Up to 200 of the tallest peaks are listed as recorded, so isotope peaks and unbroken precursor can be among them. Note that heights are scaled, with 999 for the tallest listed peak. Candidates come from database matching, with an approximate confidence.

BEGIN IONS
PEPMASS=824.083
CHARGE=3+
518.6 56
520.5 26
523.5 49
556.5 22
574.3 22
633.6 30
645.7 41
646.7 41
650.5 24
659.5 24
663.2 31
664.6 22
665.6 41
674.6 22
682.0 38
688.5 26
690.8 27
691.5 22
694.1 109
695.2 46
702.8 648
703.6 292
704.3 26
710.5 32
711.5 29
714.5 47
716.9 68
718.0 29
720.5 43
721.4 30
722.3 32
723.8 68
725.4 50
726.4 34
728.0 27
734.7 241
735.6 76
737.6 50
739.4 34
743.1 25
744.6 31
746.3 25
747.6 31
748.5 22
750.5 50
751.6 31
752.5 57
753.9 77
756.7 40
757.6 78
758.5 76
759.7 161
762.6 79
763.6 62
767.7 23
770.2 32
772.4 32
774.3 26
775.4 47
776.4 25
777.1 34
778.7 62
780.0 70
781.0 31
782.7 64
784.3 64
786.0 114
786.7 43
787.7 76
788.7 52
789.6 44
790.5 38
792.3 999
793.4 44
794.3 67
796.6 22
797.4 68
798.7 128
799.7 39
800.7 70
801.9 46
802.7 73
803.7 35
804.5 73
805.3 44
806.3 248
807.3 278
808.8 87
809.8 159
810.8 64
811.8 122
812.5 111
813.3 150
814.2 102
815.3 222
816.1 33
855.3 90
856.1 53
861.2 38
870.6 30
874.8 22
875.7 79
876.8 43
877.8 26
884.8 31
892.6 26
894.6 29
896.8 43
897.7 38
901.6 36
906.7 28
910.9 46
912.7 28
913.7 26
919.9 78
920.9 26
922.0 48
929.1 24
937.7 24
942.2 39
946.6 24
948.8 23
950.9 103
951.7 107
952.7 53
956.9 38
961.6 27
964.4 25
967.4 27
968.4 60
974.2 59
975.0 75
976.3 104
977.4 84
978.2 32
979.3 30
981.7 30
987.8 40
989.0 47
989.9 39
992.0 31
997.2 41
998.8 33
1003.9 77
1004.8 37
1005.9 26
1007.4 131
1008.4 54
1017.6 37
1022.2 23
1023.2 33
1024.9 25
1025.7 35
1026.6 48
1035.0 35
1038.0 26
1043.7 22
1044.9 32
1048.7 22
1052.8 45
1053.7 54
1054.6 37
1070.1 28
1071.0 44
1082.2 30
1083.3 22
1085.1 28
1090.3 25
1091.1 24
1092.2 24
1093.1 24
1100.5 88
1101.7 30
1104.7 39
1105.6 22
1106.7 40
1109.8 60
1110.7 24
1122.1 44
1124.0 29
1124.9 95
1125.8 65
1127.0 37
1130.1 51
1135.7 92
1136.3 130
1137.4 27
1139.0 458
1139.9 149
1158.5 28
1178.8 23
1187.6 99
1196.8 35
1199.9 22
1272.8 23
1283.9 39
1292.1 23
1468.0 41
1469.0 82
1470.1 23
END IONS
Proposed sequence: PPPEVLEIKPSSSGTGSSSDETIR - almost certain
PTMs: none
Calculated monoisotopic mass: 2469.2235 Da
Bond coverage: 8 of 23
Measured neutral mass: 2469.227 Da
Termini: one end was not made by the enzyme
Stretches of unproven order: P3-V5, L6-E7, S12-S17, S18-R24
Interpreted peaks:
y22++ 1139.0
y7 807.3
y15++ 734.7
y16++ 798.7
y19++ 976.3
b11 1187.6
y17++ 855.3
b10 1100.5

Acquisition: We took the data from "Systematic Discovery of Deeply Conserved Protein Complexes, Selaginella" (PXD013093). The sample was sourced from Selaginella moellendorffii. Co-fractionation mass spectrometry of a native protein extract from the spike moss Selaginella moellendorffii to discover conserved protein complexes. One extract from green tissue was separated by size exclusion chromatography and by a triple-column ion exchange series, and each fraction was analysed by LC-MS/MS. Sample details: run type: fraction series; material: green tissue; extract: native protein extract, size exclusion chromatography; fraction: SEC fraction 20. The peptides result from digestion with trypsin. Note that the instrument was Orbitrap Fusion Lumos. The fragment scans are low resolution (about ±0.5 m/z).